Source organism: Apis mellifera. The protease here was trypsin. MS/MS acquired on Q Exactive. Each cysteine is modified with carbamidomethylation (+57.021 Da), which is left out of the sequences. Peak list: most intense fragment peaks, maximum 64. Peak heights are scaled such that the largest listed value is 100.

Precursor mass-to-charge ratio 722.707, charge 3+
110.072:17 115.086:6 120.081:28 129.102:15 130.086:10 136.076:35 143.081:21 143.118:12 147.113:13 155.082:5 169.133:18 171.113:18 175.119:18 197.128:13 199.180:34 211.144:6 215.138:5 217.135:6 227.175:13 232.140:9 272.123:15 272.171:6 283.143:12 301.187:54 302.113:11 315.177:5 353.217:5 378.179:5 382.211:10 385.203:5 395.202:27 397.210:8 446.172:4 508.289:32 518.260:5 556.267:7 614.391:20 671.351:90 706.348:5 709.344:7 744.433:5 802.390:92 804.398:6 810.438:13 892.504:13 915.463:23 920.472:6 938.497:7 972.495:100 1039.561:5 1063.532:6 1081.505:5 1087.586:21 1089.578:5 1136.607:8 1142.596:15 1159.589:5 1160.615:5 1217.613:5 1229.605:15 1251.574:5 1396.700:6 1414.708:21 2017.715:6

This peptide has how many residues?
The peptide is 21 residues long.

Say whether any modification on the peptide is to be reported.
None to report.

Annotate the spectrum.
a2 115.086, Imm-Y 136.076, b2 143.081, int(LG-CO) 143.118, int(PV-CO) 169.133, int(LG) 171.113, y1 175.119, int(PV) 197.128, y2 232.140, b3 272.123, y3-NH3 378.179, b4 385.203, y3 395.202, y4 508.289, b6 556.267, y5 671.351, y6 802.390, y7 915.463, y8 972.495, y10 1142.596, y13-H2O 1396.700, y13 1414.708

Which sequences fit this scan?
AAELGNPVGQSGLGLMYLYGR (prob. 99%)

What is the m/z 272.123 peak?
The ion b3 gives the peak at m/z 272.123; it corresponds to the first 3 residues (AAE), charge 1+.

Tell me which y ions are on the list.
y1, y2, y3, y4, y5, y6, y7, y8, y10 and y13.

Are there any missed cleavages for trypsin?
None.